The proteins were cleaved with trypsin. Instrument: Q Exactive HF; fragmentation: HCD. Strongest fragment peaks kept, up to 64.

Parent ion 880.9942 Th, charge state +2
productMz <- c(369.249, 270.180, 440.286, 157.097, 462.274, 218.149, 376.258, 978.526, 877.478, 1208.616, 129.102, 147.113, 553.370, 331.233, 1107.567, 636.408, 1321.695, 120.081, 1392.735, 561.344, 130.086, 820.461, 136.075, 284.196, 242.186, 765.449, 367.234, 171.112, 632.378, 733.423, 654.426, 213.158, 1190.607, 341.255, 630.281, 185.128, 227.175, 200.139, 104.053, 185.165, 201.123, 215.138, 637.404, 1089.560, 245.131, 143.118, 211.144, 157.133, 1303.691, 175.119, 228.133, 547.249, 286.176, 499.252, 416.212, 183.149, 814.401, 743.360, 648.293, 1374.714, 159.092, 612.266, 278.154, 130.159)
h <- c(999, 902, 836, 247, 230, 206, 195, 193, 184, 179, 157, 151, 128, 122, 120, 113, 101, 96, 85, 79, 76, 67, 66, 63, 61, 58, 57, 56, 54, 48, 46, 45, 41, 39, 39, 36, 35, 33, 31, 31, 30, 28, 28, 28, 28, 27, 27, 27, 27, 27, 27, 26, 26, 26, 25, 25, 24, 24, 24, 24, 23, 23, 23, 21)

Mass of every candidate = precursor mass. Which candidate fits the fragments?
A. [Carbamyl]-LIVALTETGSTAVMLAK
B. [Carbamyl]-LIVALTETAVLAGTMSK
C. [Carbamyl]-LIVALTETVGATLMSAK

Answer: A ([Carbamyl]-LIVALTETGSTAVMLAK).

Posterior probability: 90%
Assignments:
104.053  Imm-M
129.102  a1
130.086  y1-NH3
143.118  internal-VA-CO
147.113  y1
157.097  b1
157.133  internal-AL-CO
171.112  internal-VA
185.128  internal-AL
185.165  internal-IV-CO
200.139  y2-H2O
201.123  y2-NH3
213.158  internal-IV
215.138  internal-LT
218.149  y2
242.186  a2
245.131  internal-ML
270.180  b2
284.196  internal-IVA
286.176  internal-ALT
331.233  y3
341.255  a3
369.249  b3
440.286  b4
462.274  y4
553.370  b5
561.344  y5
632.378  y6
636.408  b6-H2O
733.423  y7
765.449  b7-H2O
820.461  y8
877.478  y9
978.526  y10
1089.560  y11-H2O
1107.567  y11
1190.607  y12-H2O
1208.616  y12
1303.691  y13-H2O
1321.695  y13
1374.714  y14-H2O
1392.735  y14